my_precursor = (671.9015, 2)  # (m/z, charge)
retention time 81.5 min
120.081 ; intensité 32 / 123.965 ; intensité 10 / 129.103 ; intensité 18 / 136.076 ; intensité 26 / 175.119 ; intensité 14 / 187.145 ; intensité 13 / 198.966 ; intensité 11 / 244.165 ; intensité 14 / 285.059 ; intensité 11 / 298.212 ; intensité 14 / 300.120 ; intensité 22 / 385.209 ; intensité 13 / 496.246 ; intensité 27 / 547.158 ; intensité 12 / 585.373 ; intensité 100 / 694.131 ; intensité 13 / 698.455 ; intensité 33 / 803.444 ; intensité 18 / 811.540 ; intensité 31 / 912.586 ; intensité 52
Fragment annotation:
585.37: y5
912.59: y8
698.46: y6
811.54: y7
300.12: b3-H2O
175.12: y1
Candidate: ESTLTLIPLLSR, 0.90
Modifications: none | Monoisotopic mass: 1341.7868 Da | Error: +1.3 ppm | Bond coverage: 5 of 11 | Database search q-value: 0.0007 | Observed mass: 1341.788 Da | Residues the ladder does not order: E1-L4, P8-S11

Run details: The biological material was derived from Aspergillus brasiliensis CBS 101740. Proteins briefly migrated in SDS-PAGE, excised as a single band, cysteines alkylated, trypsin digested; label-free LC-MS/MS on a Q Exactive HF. Experimental condition: strain: CBS 101740; material: conidia; treatment: untreated control; dose: 0 J/cm2. The digestion used trypsin. MS instrument: Q Exactive HF.